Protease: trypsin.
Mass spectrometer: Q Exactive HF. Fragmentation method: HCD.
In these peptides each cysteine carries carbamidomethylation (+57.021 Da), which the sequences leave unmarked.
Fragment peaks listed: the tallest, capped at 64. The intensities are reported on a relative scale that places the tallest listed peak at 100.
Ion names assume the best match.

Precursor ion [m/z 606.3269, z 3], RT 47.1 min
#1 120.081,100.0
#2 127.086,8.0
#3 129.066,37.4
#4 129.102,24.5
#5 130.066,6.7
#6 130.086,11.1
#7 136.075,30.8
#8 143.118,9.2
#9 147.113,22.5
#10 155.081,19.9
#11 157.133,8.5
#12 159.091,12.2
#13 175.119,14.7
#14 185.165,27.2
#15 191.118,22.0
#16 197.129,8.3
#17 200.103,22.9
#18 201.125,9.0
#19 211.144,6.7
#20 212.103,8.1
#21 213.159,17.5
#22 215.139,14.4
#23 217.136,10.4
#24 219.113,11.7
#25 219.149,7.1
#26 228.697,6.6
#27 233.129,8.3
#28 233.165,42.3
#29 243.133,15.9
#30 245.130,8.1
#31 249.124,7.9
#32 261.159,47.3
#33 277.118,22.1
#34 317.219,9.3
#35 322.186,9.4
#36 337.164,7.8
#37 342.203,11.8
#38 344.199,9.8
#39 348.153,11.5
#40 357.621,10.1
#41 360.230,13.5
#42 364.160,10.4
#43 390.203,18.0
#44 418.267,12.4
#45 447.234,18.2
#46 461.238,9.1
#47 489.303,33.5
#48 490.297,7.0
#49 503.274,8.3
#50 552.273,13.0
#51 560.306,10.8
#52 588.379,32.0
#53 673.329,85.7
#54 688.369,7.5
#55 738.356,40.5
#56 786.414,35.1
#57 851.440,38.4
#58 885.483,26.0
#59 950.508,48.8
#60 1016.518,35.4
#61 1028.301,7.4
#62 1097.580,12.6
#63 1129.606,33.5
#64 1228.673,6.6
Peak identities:
- imm. F, 120.081
- b2+, 129.066
- y1-H2O+, 129.102
- y1-NH3+, 130.086
- imm. Y, 136.075
- y1+, 147.113
- b3+, 200.103
- y5++, 337.164
- internal-ELV, 342.203
- internal-VIM, 344.199
- internal-AFE, 348.153
- internal-PEH, 364.160
- internal-FEL, 390.203
- y3+, 447.234
- internal-AFEL, 461.238
- y5+, 673.329
- b7+, 688.369
- y6+, 786.414
- y7+, 885.483
- y8+, 1016.518
- y9+, 1129.606
- y10+, 1228.673
Best candidate: GAAFELVIMVLPEHYK, probability 99%
Chemical formula: C86H133N19O22S | Monoisotopic mass: 1815.9593 Da | Cleavages seen: 10 of 15 | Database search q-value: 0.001